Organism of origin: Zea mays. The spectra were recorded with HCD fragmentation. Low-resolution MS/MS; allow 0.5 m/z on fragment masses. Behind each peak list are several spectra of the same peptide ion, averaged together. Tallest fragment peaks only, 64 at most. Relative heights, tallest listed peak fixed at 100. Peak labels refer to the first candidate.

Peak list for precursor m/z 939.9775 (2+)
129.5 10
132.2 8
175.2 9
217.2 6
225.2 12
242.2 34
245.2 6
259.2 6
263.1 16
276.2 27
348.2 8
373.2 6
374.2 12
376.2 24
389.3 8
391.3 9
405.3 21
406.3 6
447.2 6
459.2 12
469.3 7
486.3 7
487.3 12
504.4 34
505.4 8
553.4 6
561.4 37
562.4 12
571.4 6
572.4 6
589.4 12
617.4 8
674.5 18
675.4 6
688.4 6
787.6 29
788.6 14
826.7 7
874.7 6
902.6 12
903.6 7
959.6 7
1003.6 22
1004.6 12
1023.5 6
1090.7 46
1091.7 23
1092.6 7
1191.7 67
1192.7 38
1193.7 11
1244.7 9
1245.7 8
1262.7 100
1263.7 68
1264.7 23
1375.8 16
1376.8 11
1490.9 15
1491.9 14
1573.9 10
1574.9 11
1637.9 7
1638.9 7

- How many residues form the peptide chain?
  It contains 17 residues.

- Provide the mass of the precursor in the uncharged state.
  Taking the proton mass 1.00728 off the m/z and then multiplying by 2 gives 1877.940 Da.

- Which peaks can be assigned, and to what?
  175.2 = y(1) +R | 276.2 = y(2) +T | 405.3 = y(3) +E | 504.4 = y(4) +V | 561.4 = y(5) +G | 674.5 = y(6) +L | 787.6 = y(7) +L | 902.6 = y(8) +D | 1003.6 = y(9) +T | 1090.7 = y(10) +S | 1191.7 = y(11) +T | 1262.7 = y(12) +A | 1490.9 = y(14) +DI | 1637.9 = y(15) +M(+15.99) | 242.2 = b(2) +LQ | 389.3 = b(3) +M(+15.99) | 617.4 = b(5) +DI | 688.4 = b(6) +A | 1092.6 = b(10) | 259.2 = y(2)-NH3 | 1244.7 = y(12)-H2O | 874.7 = y(16)-H2O(2+) | 225.2 = b(2)-NH3 | 959.6 = b(9)-H2O | 589.4 = a(5) | 487.3 = b(4)-NH3 or y(4)-NH3 | 1375.8 = y(13) or b(13) | 406.3 = y(3) 13C | 505.4 = y(4) 13C | 562.4 = y(5) 13C | 675.4 = y(6) 13C | 788.6 = y(7) 13C | 903.6 = y(8) 13C | 1004.6 = y(9) 13C | 1091.7 = y(10) 13C | 1192.7 = y(11) 13C | 1263.7 = y(12) 13C | 1491.9 = y(14) 13C | 1638.9 = y(15) 13C

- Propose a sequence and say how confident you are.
  LQM(+15.99)DIATSTDLLGVETR - confident

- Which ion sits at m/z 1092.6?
  m/z: 1092.6 | Ion: b(10) | Description: the first 10 residues (LQMDIATSTD), charge 1+